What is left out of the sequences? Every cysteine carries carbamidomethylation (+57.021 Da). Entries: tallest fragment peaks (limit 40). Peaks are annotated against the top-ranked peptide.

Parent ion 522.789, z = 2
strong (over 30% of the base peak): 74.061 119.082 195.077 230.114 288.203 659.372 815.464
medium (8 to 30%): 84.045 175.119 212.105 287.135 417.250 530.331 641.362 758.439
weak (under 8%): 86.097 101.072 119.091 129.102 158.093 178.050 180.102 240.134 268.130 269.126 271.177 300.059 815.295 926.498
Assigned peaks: a1 (74.061); immonium E-H2O (84.045); immonium L/I (86.097); immonium Q (101.072); y1-NH3 (158.093); y1 (175.119); b2-H2O (212.105); b2 (230.114); b3-H2O (269.126); y2-NH3 (271.177); b3 (287.135); y2 (288.203); y3 (417.250); y4 (530.331); y5-H2O (641.362); y5 (659.372); y6 (758.439); y7 (815.464); y8-NH3 (926.498)
Peptide call: TQGVELEIR (confident, 99%)
PTMs: none | Molecular formula: C44H77N13O16 | Intensity explained: 75% | Bond coverage: 7 of 8 | Observed mass: 1043.563 Da | Residues the ladder does not order: T1-Q2

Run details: Digestion enzyme: trypsin. Fragmentation was done with HCD.